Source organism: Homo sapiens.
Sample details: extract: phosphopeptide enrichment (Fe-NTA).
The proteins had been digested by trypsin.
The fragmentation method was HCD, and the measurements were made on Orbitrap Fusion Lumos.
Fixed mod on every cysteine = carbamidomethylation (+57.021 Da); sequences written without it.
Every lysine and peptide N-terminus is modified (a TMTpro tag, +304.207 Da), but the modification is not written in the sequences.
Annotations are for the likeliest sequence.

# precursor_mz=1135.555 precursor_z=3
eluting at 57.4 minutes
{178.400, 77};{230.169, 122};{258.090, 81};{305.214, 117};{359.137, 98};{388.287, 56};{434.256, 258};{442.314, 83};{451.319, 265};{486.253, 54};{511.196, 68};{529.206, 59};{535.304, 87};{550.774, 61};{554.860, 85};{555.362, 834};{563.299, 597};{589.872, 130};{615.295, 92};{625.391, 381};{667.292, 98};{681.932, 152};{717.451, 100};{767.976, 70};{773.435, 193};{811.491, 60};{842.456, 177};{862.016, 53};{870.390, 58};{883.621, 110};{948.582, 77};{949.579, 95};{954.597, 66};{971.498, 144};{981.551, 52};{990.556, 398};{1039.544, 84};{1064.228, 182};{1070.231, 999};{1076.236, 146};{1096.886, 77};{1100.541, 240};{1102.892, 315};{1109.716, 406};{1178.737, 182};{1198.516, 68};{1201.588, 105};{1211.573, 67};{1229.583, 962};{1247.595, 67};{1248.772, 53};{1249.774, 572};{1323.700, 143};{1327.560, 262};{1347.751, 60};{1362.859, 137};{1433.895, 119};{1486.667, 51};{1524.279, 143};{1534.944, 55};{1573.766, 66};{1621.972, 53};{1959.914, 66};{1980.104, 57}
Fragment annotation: y1 +K (451.319) | y2 +K (883.621) | y2^2 (442.314) | y4 +PE (1109.716) | y4^2 (555.362) | y6 +AS(ph) (1347.751) | y13^2 (1039.544) | b1 +E (434.256) | b2 +E (563.299) | b4 +PL (773.435) | b7 +S(ph)EE (1198.516) | b8 +E (1327.560) | y5-98 (1178.737) | y5-98^2 (589.872) | y6-98 (1249.774) | y6-98^2 (625.391) | y7-98 (1362.859) | y7-98^2 (681.932) | y8-98 (1433.895) | y8-98^2 (717.451) | y9-98 (1534.944) | y9-98^2 (767.976) | y10-98 (1621.972) | y10-98^2 (811.491) | y11-98^2 (862.016) | y13-98 (1980.104) | y13-98^2 (990.556) | b5-98 (842.456) | b6-98 (971.498) | b7-98 (1100.541) | b8-98 (1229.583) | b10-98 (1486.667) | b15-98 (1959.914) | a2 (535.304) | precursor-98^3 (1102.892) | int(PC) (258.090) | int(PCT) (359.137) | cleaved tag (305.214)
Proposed sequence: EEPLS(ph)EEEPCTSTAIAS(ph)PEKK [very high, 99%]
Mods: phosphorylation on S5 and phosphorylation on S17; Formula: C121[13C]21H235N27[15N]6O55P2S; Matched intensity: 72%; Backbone bonds with an ion: 9 of 20; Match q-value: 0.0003; From protein: Nucleolar protein 58 (NOP58, Q9Y2X3); Protein positions: 498-518; Protein's organism: Homo sapiens; Order not shown by the fragments: P3-L4, S5-E7, P9-I15, A16-S17, P18-E19